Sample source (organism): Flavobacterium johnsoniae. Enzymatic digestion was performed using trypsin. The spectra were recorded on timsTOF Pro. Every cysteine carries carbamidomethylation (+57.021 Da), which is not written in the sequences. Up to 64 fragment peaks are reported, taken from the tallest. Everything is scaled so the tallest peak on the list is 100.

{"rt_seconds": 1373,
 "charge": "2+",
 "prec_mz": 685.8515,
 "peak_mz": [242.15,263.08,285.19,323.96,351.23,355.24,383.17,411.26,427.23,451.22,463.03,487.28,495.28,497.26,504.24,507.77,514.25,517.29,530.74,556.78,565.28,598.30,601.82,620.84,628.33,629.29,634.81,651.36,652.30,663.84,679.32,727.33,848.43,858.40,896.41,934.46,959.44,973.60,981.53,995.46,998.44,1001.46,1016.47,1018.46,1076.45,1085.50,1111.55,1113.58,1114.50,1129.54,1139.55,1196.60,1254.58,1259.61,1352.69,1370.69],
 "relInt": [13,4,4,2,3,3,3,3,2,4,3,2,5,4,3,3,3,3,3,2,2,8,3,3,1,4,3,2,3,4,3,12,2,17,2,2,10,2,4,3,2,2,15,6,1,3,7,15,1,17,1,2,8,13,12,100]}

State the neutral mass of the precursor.
The calculation (m/z − 1.00728) × 2 returns 1369.688 Da.

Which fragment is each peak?
1129.54 y10; 858.40 y7; 1016.47 y9; 242.15 b2; 959.44 y8; 598.30 y5; 1111.55 y10-18; 495.28 b5-18; 497.26 y4; 629.29 y11(2+); 355.24 b3; 998.44 y9-18; 565.28 y10(2+)

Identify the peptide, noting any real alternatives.
#1 LQLGTMETANHR: 99%

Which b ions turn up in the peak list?
b2 and b3.